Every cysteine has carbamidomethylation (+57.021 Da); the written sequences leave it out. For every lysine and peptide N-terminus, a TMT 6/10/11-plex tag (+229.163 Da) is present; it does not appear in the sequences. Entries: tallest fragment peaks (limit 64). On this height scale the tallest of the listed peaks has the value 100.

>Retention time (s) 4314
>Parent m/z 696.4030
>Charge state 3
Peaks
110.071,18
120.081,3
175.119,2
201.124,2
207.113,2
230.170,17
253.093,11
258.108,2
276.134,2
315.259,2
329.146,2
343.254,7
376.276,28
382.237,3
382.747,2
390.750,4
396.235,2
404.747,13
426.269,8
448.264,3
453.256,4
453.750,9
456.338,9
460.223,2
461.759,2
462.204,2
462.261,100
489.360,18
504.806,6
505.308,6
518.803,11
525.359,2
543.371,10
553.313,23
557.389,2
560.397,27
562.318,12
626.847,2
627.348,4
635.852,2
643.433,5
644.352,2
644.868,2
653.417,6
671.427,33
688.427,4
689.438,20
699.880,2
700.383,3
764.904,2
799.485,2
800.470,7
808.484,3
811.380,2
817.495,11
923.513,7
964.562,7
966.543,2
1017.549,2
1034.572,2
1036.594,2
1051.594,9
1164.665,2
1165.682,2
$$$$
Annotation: 376.28 -> y1, 489.36 -> y2, 560.40 -> y3, 689.44 -> y4, 817.50 -> y5, 964.56 -> y6, 1051.59 -> y7, 343.25 -> b1, 456.34 -> b2, 543.37 -> b3, 671.43 -> b4, 808.48 -> b5, 404.75 -> b5++, 923.51 -> b6, 462.26 -> b6++, 1036.59 -> b7, 518.80 -> b7++, 562.32 -> b8++, 635.85 -> b9++, 699.88 -> b10++, 799.49 -> y5-H2O, 800.47 -> y5-NH3, 1034.57 -> y7-NH3, 525.36 -> b3-H2O, 653.42 -> b4-H2O, 396.24 -> b5-NH3++, 453.26 -> b6-H2O++, 453.75 -> b6-NH3++, 553.31 -> b8-H2O++, 626.85 -> b9-H2O++, 315.26 -> a1, 643.43 -> a4, 201.12 -> internal LS, 253.09 -> internal HD, 258.11 -> internal QE, 276.13 -> internal FQ, 329.15 -> internal QEA, 110.07 -> H immonium, 120.08 -> F immonium, 230.17 -> intact tag, 700.38 -> b10++ isotope
Candidate: LLSQHDISFQEALK
Certainty: 99%
Explained intensity: 87%; From protein: 2',5'-phosphodiesterase 12 (Pde12, Q3TIU4); Position in protein: 392-405; Taxon: Mus musculus; Precursor neutral mass: 2086.187 Da; Order taken from the database: none

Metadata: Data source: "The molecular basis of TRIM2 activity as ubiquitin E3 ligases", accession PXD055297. Organisms in this study: Homo sapiens and Mus musculus. The study identifies ubiquitination substrates of the E3 ligase TRIM2 with ubiquitin-specific proximity labelling and TMT proteomics in transfected HEK293-T cells, maps TMEM106B ubiquitination sites and interactors, and profiles the full proteome of wild type versus TRIM2/TRIM3 double knockout mouse stem cell-derived neurons. Experimental condition: method: TMT isobaric labelling, high pH reversed-phase fractionation, nanoLC-MS/MS DDA; fraction: fraction 3. Cleaved with trypsin. Fragmentation: HCD.